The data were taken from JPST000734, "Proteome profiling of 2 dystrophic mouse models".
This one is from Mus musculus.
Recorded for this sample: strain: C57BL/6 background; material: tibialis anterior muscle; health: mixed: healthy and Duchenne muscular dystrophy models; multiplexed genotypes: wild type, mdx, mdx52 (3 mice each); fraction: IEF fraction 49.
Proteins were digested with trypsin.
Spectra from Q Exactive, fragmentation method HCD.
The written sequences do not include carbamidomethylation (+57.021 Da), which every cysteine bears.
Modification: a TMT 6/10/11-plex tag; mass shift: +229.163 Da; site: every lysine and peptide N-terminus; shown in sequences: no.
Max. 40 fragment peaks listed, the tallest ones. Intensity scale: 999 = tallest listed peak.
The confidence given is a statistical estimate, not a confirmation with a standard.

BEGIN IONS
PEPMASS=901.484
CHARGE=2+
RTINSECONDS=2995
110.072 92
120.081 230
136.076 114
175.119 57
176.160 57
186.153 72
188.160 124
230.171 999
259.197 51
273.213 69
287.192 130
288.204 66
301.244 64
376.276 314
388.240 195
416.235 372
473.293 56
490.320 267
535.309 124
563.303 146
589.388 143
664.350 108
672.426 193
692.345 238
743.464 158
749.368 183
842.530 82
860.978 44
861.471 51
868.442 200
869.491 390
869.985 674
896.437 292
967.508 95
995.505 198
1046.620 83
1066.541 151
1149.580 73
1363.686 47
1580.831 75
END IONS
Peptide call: GEFEGFVAM[Oxidation]VNK
Probability correct: 0.99
Elemental formula: C76[13C]8H130N16[15N]2O23S; Matched intensity: 72%; Bond coverage: 11 of 11; Observed mass: 1800.953 Da
Fragment assignments:
230.171  intact tag
416.235  b2
376.276  y1
896.437  b6
490.320  y2
692.345  b4
120.081  immonium F
868.442  a6
995.505  b7
388.240  a2
672.426  y4-CH4SO
749.368  b5
743.464  y5-CH4SO
1066.541  b8
563.303  b3
589.388  y3
287.192  b1
535.309  a3
664.350  a4
967.508  a7
1046.620  y8-CH4SO
842.530  y6-CH4SO
1149.580  b9-CH4SO
473.293  y2-NH3
259.197  a1